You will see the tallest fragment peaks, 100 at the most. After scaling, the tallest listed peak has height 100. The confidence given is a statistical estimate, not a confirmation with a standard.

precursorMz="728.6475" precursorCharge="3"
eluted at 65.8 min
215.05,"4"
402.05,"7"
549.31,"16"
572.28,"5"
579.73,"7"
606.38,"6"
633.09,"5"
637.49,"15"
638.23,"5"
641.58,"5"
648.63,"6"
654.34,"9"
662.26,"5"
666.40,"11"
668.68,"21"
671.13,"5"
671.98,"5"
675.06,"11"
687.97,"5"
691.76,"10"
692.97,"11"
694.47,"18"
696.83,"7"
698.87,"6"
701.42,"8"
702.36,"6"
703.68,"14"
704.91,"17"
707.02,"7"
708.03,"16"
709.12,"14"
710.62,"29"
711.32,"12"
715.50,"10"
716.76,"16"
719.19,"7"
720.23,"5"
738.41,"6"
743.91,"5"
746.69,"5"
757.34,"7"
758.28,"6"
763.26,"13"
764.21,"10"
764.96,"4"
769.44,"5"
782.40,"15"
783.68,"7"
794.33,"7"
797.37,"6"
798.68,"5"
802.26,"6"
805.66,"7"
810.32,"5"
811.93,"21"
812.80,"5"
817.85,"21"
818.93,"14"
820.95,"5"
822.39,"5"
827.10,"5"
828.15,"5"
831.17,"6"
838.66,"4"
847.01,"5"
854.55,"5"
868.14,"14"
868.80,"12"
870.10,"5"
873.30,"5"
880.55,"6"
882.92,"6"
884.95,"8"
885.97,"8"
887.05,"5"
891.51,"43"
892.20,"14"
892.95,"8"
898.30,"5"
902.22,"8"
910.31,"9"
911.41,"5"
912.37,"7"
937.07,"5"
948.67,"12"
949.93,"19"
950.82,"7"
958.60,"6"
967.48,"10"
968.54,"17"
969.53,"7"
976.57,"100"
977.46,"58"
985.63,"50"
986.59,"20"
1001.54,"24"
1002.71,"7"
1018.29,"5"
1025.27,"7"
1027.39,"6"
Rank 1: AC(+57.02)GLFAASHNEDFPFHAEY selected as M+1
Estimated confidence: probable, 90%
Modified residues: carbamidomethylation on C2
Elemental formula: C99H131N25O30S
Calculated mass: 2181.9214 Da
Bonds covered: 10 of 18
Peak labels: 976.57 y17²⁺, 891.51 y15²⁺, 1001.54 b18²⁺, 817.85 y14²⁺, 694.47 y11-H2O²⁺, 704.91 y18³⁺, 549.31 b5, 782.40 y13²⁺, 637.49 b12²⁺, 703.68 y11²⁺, 763.26 y6, 666.40 y5, 910.31 y7, 402.05 b4, 911.41 y7 iso1

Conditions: Protease used: trypsin. Dissociation method: CID. The fragment scans are low resolution (about ±0.5 m/z).